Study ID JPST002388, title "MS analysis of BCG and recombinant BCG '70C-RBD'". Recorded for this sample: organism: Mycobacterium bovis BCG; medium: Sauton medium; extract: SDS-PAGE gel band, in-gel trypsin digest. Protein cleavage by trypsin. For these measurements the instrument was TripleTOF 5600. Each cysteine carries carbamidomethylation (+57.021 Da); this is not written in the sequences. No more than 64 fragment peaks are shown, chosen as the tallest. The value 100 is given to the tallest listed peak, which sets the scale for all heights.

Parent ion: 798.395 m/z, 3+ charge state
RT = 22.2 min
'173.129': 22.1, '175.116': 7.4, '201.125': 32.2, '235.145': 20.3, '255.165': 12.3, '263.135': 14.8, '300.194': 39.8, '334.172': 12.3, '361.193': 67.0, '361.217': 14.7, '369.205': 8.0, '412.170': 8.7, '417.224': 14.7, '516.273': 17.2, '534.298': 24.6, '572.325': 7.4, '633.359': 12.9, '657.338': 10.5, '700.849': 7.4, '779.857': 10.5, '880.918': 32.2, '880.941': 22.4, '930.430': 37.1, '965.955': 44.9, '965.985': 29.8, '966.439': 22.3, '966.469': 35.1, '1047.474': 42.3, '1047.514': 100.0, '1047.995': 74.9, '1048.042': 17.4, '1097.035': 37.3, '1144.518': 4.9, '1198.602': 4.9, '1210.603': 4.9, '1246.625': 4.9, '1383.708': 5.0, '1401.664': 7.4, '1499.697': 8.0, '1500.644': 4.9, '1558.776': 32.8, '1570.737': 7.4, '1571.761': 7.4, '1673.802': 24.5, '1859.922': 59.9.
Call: SLVYAVSDSASEPDRQVLDWR, probability 99%
PTMs: none | Share of listed intensity explained: 59% | Observed mass: 2392.163 Da
Interpreted peaks:
175.12  y1 +R
361.19  y2 +W
657.34  y10++
700.85  y11++ +S
1558.78  y13 +SA
1673.80  y14 +D
880.92  y15++ +S
1859.92  y16 +V
930.43  y16++
965.96  y17++ +A
1047.51  y18++ +Y
1097.04  y19++ +V
201.13  b2 +SL
300.19  b3 +V
534.30  b5 +YA
633.36  b6 +V
516.27  b5-H2O
173.13  a2